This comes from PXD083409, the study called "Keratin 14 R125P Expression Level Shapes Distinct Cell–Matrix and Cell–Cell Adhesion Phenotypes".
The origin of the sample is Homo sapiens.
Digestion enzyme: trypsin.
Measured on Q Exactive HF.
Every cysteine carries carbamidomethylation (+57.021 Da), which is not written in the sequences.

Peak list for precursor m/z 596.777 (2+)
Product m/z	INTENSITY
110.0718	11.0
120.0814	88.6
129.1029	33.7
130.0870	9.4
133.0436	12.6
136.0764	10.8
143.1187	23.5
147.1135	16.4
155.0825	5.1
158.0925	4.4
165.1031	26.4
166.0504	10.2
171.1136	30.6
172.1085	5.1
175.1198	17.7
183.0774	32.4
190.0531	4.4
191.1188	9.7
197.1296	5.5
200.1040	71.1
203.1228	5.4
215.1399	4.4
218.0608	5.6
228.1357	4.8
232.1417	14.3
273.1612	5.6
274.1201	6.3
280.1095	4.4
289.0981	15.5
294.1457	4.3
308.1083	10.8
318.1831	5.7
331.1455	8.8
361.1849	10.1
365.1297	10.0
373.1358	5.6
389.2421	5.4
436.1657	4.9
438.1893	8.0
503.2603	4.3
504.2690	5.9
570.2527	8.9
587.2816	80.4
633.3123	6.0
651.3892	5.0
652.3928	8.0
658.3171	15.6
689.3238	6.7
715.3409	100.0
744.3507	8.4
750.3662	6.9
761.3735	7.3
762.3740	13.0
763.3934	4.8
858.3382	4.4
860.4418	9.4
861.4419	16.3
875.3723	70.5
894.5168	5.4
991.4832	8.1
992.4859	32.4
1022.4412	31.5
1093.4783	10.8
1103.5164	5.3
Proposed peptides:
- VAFCGAPEEGR - 99%
Mods: only the fixed ones; Monoisotopic mass: 1191.5343 Da; From protein: Aldehyde dehydrogenase family 16 member A1 (ALDH16A1, Q8IZ83)
Peak assignments:
* 175.1198 = y1
* 232.1417 = y2
* 361.1849 = y3
* 587.2816 = y5
* 294.1457 = y5 2+
* 658.3171 = y6
* 715.3409 = y7
* 875.3723 = y8
* 438.1893 = y8 2+
* 1022.4412 = y9
* 1093.4783 = y10
* 171.1136 = b2
* 318.1831 = b3
* 158.0925 = y1-NH3
* 570.2527 = y5-NH3
* 858.3382 = y8-NH3
* 143.1187 = a2
* 218.0608 = internal-CG
* 289.0981 = internal-CGA
* 308.1083 = internal-FC
* 365.1297 = internal-FCG
* 436.1657 = internal-AFCG
* 120.0814 = immonium F
* 133.0436 = immonium C(cam)